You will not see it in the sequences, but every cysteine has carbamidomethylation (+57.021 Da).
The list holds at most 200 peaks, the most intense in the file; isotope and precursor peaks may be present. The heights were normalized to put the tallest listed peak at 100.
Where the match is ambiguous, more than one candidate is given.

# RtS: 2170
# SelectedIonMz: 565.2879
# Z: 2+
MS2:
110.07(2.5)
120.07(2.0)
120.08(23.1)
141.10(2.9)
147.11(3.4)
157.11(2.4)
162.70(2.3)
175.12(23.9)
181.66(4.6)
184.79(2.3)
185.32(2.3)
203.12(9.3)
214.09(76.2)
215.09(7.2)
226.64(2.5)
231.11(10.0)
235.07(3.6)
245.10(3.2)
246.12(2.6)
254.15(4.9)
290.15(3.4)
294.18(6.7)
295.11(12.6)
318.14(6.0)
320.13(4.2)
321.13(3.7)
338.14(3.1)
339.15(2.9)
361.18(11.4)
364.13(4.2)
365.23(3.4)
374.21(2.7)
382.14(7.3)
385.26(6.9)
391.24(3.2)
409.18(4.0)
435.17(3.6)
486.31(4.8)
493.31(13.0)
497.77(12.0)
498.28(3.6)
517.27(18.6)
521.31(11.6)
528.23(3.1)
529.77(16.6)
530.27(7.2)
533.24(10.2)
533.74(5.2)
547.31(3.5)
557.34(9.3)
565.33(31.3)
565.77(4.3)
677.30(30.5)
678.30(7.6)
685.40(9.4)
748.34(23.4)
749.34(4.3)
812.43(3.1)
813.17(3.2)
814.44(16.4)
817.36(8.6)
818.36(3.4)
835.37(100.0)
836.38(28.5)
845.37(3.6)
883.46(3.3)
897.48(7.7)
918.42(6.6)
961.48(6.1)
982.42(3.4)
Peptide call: APM[Oxidation]EQATPLR
Match confidence: almost certain
PTMs: oxidation on M3; Calculated monoisotopic mass: 1128.5597 Da; Protein: Uncharacterized oxidoreductase Rv0927c (Rv0927c, P9WGQ5); Location: 208-217; Taxon: Mycobacterium tuberculosis; Observed mass: 1128.561 Da; Residues the ladder does not order: P8-L9
Assigned peaks: [(141.10, "a2"), (157.11, "y1-H2O"), (175.12, "y1"), (385.26, "y3"), (486.31, "y4"), (497.77, "y9-CH4SO++"), (529.77, "y9++"), (530.27, "y9++ isotope"), (557.34, "y5"), (685.40, "y6"), (814.44, "y7"), (897.48, "y8-CH4SO"), (961.48, "y8")]
Further peaks fit a co-eluting peptide: FM[Oxidation]SACGVADR, charge 2, m/z 565.24; its peaks: y2 290.15, b2 295.11, y3 361.18, b3 382.14, y5 517.27, y6 677.30, y7 748.34, y8 835.37, y9 982.42

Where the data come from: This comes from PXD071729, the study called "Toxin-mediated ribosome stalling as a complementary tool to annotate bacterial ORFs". Organism(s): Mycobacterium tuberculosis H37Rv. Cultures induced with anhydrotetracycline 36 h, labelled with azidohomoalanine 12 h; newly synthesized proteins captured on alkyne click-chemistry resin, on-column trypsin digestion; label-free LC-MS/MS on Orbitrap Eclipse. Proteolysis: trypsin. MS/MS acquired on Orbitrap Eclipse.